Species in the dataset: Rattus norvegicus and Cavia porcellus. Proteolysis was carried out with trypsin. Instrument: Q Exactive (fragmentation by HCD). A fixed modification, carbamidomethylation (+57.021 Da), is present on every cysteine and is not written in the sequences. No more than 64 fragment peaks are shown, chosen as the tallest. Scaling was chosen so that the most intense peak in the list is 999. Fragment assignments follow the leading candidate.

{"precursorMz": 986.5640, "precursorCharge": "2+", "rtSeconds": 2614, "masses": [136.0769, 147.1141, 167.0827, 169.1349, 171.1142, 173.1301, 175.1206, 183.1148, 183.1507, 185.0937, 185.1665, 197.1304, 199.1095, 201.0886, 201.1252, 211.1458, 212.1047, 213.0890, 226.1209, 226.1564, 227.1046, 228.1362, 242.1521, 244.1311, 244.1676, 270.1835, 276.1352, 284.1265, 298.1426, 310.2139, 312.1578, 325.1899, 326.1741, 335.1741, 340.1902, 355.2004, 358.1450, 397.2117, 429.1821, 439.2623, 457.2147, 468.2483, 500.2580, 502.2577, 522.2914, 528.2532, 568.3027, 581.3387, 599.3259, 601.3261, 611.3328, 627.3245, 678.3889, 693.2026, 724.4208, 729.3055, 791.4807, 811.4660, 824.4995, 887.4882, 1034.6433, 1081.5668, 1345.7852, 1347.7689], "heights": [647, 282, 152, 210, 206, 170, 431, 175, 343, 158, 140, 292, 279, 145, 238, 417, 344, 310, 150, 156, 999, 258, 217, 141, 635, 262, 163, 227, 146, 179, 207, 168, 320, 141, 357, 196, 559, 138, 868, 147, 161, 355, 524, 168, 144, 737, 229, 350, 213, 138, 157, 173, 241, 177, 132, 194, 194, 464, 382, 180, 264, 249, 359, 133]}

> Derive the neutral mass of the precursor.
Using (m/z − 1.00728) × 2, the mass is 1971.113 Da.

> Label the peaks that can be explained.
147.1141: y1 +K, 244.1676: y2 +P, 824.4995: y7, 1034.6433: y9 +PL, 1345.7852: y12 +PDV, 197.1304: b2 +VP, 326.1741: b3 +E, 457.2147: b4 +M, 528.2532: b5 +A, 627.3245: b6 +V, 226.1564: y2-H2O, 169.1349: a2, 500.2580: a5, 599.3259: a6, 310.2139: internal VPL, 312.1578: internal VPD, 340.1902: internal LPE, 358.1450: internal PEM, 429.1821: internal PEMA, 468.2483: internal PELQ, 581.3387: internal PELQL, 678.3889: internal PLPELQ

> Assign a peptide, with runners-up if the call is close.
VPEMAVPDVPLPELQLPK, confident

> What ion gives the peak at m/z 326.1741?
For m/z 326.1741, the assignment is b3: the first 3 residues (VPE), charge 1+.